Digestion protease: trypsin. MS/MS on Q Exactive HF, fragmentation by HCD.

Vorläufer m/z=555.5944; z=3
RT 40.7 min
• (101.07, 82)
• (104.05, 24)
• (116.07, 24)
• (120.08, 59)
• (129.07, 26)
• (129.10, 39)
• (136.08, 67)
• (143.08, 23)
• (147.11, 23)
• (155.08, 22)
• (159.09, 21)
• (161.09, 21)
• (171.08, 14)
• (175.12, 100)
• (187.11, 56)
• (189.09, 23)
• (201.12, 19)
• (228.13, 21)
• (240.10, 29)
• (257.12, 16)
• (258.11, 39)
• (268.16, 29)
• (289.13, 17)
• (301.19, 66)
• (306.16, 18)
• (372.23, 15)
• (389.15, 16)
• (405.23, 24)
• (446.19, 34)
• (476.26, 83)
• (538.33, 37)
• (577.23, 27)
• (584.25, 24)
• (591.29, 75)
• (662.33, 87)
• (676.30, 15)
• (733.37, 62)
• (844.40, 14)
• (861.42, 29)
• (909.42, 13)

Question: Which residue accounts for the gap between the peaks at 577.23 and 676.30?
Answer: The difference is 99.07, which corresponds to valine (V), residue mass 99.07.

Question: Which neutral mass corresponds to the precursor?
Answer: M = (m/z − 1.00728) × 3 = 1663.761 Da.

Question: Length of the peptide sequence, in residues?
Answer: Its length is 15 residues.

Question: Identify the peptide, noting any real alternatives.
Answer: STQEMVQQAADAVMR (prob. 99%)

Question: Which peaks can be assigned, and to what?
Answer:
175.12 y1
306.16 y2
405.23 y3
476.26 y4
591.29 y5
662.33 y6
733.37 y7
861.42 y8
189.09 b2
446.19 b4
577.23 b5
676.30 b6
289.13 y2-NH3
844.40 y8-NH3
171.08 b2-H2O
161.09 a2
143.08 int(AA)
228.13 int(VQ)
240.10 int(QE-H2O)
257.12 int(QQ)
258.11 int(QE)
389.15 int(QEM)
101.07 imm(Q)
104.05 imm(M)

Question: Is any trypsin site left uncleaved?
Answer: Zero.

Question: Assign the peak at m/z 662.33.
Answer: m/z 662.33 is labelled y6, which refers to the last 6 residues (ADAVMR), charge 1+.